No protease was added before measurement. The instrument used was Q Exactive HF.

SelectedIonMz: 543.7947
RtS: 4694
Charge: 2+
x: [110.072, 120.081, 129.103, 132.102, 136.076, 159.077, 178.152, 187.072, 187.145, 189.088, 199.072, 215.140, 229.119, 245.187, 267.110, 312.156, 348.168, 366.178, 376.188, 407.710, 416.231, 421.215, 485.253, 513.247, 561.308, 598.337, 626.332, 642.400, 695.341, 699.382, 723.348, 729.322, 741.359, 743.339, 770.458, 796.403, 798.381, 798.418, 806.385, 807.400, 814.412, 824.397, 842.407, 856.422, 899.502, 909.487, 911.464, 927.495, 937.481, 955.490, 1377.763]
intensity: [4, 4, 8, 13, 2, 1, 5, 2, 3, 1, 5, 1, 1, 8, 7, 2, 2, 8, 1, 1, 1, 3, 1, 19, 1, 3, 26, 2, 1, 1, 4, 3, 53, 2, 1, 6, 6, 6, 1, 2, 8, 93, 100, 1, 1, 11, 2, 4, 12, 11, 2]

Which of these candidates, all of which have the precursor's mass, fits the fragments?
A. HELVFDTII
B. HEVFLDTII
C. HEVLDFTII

Option: B; peptide: HEVFLDTII.

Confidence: 0.99
Fragment assignments:
110.072  Imm-H
120.081  Imm-F
132.102  y1
187.145  internal TI-CO
215.140  internal TI
229.119  internal EV
245.187  y2
267.110  b2
348.168  b3-H2O
366.178  b3
376.188  internal EVF
485.253  a4
513.247  b4
598.337  a5
626.332  b5
723.348  b6-H2O
741.359  b6
814.412  a7
824.397  b7-H2O
842.407  b7
927.495  a8
937.481  b8-H2O
955.490  b8